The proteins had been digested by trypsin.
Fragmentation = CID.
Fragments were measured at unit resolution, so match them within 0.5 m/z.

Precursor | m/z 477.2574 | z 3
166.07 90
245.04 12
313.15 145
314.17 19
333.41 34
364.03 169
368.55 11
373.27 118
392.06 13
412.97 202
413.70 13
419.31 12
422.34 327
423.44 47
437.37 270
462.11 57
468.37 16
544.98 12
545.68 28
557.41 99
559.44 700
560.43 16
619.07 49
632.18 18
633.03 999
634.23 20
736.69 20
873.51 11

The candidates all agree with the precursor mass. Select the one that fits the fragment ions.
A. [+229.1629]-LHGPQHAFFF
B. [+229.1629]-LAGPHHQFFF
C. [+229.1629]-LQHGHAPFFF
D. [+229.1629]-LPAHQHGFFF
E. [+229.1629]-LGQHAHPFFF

The answer is [+229.1629]-LGQHAHPFFF, option E. b and y ions matched: 5 for A, 4 for B, 8 for C, 5 for D and 10 for E.

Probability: 99%
What each peak is:
mz,ion
166.07,y1
313.15,y2
333.41,b4²⁺
373.27,b8³⁺
422.34,b9³⁺
437.37,b6²⁺
557.41,y4
559.44,b8²⁺
633.03,b9²⁺
736.69,b5
873.51,b6